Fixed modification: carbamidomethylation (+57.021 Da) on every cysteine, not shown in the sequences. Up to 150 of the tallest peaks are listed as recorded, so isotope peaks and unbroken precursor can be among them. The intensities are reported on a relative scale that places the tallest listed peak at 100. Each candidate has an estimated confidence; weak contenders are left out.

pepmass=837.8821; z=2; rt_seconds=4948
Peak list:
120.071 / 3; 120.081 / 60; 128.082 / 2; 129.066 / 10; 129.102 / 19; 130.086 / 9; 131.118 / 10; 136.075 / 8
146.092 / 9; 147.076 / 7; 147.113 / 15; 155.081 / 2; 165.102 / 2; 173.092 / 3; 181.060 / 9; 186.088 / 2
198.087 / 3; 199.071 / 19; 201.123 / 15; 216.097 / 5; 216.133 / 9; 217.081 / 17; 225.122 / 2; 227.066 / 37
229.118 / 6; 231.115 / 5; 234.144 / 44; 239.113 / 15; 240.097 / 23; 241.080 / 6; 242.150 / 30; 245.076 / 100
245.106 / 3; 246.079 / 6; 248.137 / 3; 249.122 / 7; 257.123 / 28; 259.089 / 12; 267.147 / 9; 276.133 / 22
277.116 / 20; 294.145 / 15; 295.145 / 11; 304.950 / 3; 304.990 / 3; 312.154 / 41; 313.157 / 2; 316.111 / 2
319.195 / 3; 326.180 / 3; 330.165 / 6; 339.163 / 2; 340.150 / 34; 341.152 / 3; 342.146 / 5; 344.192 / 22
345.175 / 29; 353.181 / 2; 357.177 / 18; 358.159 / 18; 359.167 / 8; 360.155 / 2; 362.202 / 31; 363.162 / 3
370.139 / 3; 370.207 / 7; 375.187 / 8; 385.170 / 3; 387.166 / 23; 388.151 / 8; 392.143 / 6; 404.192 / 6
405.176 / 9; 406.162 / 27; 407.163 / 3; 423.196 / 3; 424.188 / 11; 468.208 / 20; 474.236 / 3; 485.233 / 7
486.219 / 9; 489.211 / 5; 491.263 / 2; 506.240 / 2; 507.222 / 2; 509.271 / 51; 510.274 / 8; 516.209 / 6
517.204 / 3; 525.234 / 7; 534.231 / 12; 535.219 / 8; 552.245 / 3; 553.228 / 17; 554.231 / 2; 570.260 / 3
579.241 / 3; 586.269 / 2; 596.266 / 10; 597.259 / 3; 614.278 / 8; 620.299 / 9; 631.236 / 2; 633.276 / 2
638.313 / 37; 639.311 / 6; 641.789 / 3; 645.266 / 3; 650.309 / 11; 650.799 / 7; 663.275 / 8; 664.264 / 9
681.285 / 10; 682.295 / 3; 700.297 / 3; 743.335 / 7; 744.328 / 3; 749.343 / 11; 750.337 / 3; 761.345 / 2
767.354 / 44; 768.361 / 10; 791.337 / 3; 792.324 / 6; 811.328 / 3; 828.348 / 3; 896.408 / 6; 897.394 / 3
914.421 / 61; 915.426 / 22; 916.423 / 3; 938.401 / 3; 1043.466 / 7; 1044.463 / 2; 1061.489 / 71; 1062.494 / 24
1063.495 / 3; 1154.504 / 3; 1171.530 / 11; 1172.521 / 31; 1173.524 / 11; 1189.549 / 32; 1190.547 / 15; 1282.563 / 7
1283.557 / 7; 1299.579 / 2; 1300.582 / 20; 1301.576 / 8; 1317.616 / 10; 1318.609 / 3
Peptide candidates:
* EDIQQFFEEFQSK: almost certain, 99%
Formula: C76H107N17O26
Calculated mass: 1673.7573 Da
Precursor error: -4.6 ppm
Matched intensity: 76%
Backbone bonds with an ion: 11 of 12
Source protein: Putative E3 ubiquitin-protein ligase UBR7 (Ubr7, Q8BU04)
Measured neutral mass: 1673.750 Da
Annotated peaks:
ion	m/z
y1	147.113
y2	234.144
y3	362.202
y4	509.271
y5	638.313
y6	767.354
y7	914.421
y8	1061.489
y9	1189.549
y10	1317.616
b2	245.076
b3	358.159
b4	486.219
b5	614.278
b6	761.345
y1-H2O	129.102
y1-NH3	130.086
y2-H2O	216.133
y3-H2O	344.192
y3-NH3	345.175
y4-H2O	491.263
y5-H2O	620.299
y6-H2O	749.343
y7-H2O	896.408
y7-NH3	897.394
y9-H2O	1171.530
y9-NH3	1172.521
y9-H2O++	586.269
y10-NH3	1300.582
y10-NH3++	650.799
b2-H2O	227.066
b3-H2O	340.150
b4-H2O	468.208
b5-H2O	596.266
b6-H2O	743.335
a2	217.081
a3	330.165
int. QS-H2O	198.087
int. DI-CO	201.123
int. QS	216.097
int. DI	229.118
int. IQ	242.150
int. QF-CO	248.137
int. FE-CO	249.122
int. QQ	257.123
int. FF-CO	267.147
int. QF	276.133
int. FE	277.116
int. FF	295.145
int. DIQ	357.177
int. FQS	363.162
int. IQQ	370.207
int. EFQ-H2O	387.166
int. FEE-H2O	388.151
int. QQF	404.192
int. EFQ	405.176
int. FEE	406.162
int. FFE	424.188
int. DIQQ	485.233
int. QFFE	552.245
int. FFEE	553.228
imm F	120.081
b2 isotope	246.079
b3-H2O isotope	341.152
int. FEE isotope	407.163
y4 isotope	510.274
int. FFEE isotope	554.231
y5 isotope	639.311
y6 isotope	768.361
y7 isotope	915.426
y7 2nd isotope	916.423
y8 isotope	1062.494
y8 2nd isotope	1063.495
y9-NH3 isotope	1173.524
y9 isotope	1190.547
y10-NH3 isotope	1301.576
y10 isotope	1318.609

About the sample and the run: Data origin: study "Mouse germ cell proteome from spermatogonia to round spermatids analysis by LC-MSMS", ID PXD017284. The sample was taken from Mus musculus. Experimental condition: material: male germ cells; time: round spermatids; fraction: fraction 1. Digestion of the proteins employed trypsin. Fragment spectra were generated by HCD and measured on Q Exactive HF.